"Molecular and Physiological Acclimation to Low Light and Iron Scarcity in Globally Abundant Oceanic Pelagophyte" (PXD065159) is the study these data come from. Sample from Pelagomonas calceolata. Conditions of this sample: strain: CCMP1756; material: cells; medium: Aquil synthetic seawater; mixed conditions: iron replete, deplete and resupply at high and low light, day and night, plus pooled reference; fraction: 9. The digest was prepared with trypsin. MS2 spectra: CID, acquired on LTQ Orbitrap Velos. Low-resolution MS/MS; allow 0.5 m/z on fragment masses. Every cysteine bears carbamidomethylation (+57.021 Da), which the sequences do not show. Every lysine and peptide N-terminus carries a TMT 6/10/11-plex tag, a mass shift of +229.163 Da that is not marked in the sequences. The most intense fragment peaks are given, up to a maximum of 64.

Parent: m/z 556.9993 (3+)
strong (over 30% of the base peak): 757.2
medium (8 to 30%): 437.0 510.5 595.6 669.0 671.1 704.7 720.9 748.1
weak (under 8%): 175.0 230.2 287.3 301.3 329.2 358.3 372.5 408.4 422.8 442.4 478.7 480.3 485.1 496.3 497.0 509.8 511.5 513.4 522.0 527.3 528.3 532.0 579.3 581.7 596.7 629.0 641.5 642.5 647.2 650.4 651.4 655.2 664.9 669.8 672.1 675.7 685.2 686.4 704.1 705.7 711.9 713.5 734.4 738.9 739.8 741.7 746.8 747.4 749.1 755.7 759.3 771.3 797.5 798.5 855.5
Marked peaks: 579.3 y5, 650.4 y6 +A, 797.5 y7 +F, 671.1 y10 2+ +GKE, 329.2 b1 +V, 437.0 b4 2+ +GKE, 510.5 b5 2+ +F, 595.6 b7 2+ +AV, 669.0 b8 2+ +F, 704.7 b9 2+ +A, 748.1 b10 2+ +S, 798.5 y7 iso1
Rank 1: VGKEFAVFASR, 0.99
Modified residues: only the fixed ones | Calculated monoisotopic mass: 1667.9765 Da | Intensity explained: 31% | Backbone bonds with an ion: 8 of 10 | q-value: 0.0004 | Protein's organism: Pelagomonas calceolata